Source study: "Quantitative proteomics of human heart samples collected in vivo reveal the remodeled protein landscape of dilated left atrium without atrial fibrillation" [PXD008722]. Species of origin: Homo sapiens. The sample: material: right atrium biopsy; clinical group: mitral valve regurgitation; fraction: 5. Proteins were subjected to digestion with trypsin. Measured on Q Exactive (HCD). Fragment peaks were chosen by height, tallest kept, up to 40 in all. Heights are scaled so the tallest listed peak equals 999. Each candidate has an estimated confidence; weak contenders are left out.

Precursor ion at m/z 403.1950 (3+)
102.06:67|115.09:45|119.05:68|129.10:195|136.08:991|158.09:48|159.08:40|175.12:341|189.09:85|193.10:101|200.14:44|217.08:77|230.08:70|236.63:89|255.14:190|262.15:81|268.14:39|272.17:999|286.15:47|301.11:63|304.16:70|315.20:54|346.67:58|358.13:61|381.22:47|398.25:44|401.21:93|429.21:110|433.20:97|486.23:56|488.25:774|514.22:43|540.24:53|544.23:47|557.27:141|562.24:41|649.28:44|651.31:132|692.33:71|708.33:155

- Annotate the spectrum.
  imm(E) = 102.06; imm(Y) = 136.08; y1-NH3 = 158.09; y1 = 175.12; int(SE-CO) = 189.09; b2 = 200.14; int(SE) = 217.08; int(ND) = 230.08; y2-NH3 = 255.14; y2 = 272.17; int(NDA) = 301.11; int(NDAG) = 358.13; y3 = 401.21; b4 = 429.21; y4 = 488.25; b6-NH3 = 540.24; b6 = 557.27; y5 = 651.31; y6 = 708.33

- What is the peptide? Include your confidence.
  AKNDAGYSEPR
How sure: 98%

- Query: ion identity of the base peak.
  The peak at m/z 272.17 is the ion y2, which here means the last 2 residues (PR), charge 1+.